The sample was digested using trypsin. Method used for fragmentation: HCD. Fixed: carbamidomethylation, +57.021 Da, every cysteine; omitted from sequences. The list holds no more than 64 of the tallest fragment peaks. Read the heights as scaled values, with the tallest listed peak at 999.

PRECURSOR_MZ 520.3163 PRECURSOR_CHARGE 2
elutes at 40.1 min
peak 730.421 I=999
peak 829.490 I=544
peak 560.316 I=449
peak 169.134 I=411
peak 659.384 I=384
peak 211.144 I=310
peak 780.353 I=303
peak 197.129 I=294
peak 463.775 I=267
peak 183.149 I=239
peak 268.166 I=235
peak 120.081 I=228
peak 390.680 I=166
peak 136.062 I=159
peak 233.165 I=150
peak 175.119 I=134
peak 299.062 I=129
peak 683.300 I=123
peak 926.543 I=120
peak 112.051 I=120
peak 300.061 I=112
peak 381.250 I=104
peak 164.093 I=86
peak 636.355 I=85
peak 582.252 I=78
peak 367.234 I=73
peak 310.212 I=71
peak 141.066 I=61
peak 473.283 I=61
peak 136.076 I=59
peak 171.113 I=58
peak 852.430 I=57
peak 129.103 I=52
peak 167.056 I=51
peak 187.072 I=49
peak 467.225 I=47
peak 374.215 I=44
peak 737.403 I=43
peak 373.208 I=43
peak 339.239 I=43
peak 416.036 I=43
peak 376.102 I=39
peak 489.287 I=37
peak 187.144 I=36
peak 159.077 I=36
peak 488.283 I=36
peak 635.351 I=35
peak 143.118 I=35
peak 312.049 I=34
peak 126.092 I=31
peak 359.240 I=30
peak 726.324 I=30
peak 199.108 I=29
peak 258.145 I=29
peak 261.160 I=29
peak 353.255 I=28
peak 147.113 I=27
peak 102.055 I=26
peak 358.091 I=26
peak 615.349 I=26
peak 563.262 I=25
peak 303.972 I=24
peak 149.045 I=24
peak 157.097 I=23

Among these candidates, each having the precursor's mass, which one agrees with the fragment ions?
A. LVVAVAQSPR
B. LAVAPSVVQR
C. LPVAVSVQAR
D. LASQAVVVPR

C fits best. Matched ions (b and y): 3 for A, 3 for B, 12 for C and 3 for D.

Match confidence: 99%
Ions assigned:
143.118: internal VA-CO
169.134: internal PV-CO
171.113: internal VA
175.119: y1
183.149: a2
197.129: internal PV
211.144: b2
258.145: internal AVS
268.166: internal PVA
310.212: b3
353.255: a4
367.234: internal PVAV
374.215: y3
381.250: b4
463.775: y9(2+)
473.283: y4
560.316: y5
659.384: y6
730.421: y7
829.490: y8
926.543: y9